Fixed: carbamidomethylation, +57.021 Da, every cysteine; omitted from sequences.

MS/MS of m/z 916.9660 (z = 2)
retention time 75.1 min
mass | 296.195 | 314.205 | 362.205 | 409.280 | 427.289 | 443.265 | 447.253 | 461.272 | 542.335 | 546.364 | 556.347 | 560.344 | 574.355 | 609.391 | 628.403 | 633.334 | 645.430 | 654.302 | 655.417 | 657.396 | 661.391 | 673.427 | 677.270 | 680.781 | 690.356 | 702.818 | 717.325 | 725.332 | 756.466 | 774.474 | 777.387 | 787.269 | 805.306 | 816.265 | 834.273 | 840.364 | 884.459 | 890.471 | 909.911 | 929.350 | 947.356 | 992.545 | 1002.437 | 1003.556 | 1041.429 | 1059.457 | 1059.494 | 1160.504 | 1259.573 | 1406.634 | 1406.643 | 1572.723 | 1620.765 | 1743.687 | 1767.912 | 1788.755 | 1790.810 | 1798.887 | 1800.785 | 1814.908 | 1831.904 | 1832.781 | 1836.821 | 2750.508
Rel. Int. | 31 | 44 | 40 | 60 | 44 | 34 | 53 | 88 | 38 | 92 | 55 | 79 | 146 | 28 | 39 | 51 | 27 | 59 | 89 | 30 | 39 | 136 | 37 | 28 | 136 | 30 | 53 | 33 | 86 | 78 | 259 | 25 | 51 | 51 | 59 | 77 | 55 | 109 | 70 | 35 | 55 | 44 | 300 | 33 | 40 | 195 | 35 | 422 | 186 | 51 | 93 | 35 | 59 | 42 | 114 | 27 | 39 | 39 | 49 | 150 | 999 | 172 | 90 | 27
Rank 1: VLTLFVTGPVEEDEER
Confidence: firm, 99%
Precursor mass error: -1.6 ppm | Residues whose order the peaks leave open: V1-L2, P9-E11, E12-R16
Labelled peaks: 296.195 is b(3)-H2O | 314.205 is b(3) | 362.205 is int TLF | 409.280 is b(4)-H2O | 427.289 is b(4) | 461.272 is int TLFV | 546.364 is a(5) | 556.347 is b(5)-H2O | 574.355 is b(5) | 645.430 is a(6) | 655.417 is b(6)-H2O | 673.427 is b(6) | 677.270 is y(5) | 756.466 is b(7)-H2O | 774.474 is b(7) | 1002.437 is y(8) | 1059.457 is y(9) | 1160.504 is y(10) | 1259.573 is y(11) | 1406.643 is y(12) | 1620.765 is y(14)

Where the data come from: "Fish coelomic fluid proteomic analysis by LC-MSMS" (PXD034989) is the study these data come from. Protease used: trypsin. Source instrument: timsTOF Pro.